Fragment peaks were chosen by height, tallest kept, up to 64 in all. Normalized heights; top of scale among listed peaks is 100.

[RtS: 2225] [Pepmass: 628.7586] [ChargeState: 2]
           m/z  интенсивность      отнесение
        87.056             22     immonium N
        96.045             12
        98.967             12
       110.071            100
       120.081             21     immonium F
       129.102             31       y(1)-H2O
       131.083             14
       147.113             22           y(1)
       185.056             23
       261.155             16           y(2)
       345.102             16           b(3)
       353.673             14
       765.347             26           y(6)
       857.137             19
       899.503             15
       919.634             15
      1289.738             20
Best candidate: DDNFDEM(ox)INK, probability 90%
Chemical formula: C51H77N13O22S
Calculated mass: 1255.5027 Da
Share of listed intensity explained: 39%
Bond coverage: 4 of 9
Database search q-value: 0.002
Observed mass: 1255.503 Da

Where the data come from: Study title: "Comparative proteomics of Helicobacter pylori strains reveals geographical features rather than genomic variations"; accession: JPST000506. Sample conditions: organism: Helicobacter pylori. The peptides come from proteins digested with trypsin.